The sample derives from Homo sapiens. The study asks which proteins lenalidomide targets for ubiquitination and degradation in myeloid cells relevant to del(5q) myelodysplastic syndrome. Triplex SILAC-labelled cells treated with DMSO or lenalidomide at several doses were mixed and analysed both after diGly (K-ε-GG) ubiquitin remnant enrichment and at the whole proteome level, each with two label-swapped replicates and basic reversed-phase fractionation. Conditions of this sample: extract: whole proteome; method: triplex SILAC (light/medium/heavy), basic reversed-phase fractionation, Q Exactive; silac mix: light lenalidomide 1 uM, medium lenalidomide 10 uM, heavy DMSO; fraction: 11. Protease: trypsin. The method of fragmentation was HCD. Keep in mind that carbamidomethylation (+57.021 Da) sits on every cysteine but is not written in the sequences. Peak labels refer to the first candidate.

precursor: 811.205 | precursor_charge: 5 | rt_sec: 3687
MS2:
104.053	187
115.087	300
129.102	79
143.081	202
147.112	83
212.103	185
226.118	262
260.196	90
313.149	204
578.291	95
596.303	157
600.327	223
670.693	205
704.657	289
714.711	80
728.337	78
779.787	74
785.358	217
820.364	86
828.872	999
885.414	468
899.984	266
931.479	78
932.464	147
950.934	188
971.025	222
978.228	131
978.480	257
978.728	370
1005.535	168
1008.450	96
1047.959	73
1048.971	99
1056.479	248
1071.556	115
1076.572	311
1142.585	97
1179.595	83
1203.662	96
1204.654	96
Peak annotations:
ion	m/z
immonium M	104.053
a2	115.087
y1-H2O	129.102
b2	143.081
y1	147.112
PN internal	212.103
PQ internal	226.118
y2	260.196
PQS internal	313.149
PQSPSV internal	596.303
y18^3+	704.657
y12^2+	728.337
y13^2+	785.358
y14-NH3^2+	820.364
y14^2+	828.872
y15^2+	885.414
y7	932.464
y16^2+	950.934
b20^2+	971.025
y18-NH3^2+	1047.959
y18^2+	1056.479
b22^2+	1076.572
Peptide call: AAPQSPSVPKKPGPPVLSSDPNMLSNEEAGHHFEQMLK (prob. 90%)
Chemical formula: C177H279N49O56S2 | Theoretical neutral mass: 4050.9932 Da | Intensity explained: 66% | Backbone bonds with an ion: 10 of 37 | Taxon: Homo sapiens | Order not fixed by the main ion series: P3-D20, P21-N22, E27-H31, H32-M36